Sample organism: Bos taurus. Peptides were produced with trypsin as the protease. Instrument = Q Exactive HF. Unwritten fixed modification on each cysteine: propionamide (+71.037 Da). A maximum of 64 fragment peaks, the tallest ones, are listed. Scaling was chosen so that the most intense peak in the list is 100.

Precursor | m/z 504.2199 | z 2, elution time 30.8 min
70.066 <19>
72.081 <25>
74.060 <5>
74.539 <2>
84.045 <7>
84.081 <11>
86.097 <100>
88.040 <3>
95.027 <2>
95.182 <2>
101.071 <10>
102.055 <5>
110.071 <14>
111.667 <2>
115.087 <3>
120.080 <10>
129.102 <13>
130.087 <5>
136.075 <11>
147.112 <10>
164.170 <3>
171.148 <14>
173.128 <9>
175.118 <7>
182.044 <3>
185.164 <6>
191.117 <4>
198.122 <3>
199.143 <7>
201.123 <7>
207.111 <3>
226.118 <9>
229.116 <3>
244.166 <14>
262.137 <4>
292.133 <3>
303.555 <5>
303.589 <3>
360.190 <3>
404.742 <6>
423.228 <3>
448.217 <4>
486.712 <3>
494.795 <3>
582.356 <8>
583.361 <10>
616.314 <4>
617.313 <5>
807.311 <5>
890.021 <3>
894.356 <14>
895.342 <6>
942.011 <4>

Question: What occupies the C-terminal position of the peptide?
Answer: Lysine, written K.

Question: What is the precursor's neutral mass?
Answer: It comes to 1006.425 Da, via (m/z − 1.00728) × 2.

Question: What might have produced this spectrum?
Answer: {"ISDEDWDK": "almost certain"}

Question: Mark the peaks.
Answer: 147.112 = y1; 262.137 = y2; 448.217 = y3; 807.311 = y6; 894.356 = y7; 201.123 = b2; 129.102 = y1-H2O; 130.087 = y1-NH3; 173.128 = a2; 84.045 = immonium E-H2O; 84.081 = immonium K-NH3; 86.097 = immonium L/I; 88.040 = immonium D; 102.055 = immonium E

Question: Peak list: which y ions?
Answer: y1, y2, y3, y6 and y7.

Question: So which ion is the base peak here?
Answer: Identity of m/z 86.097: immonium L/I - the immonium ion of leucine or isoleucine.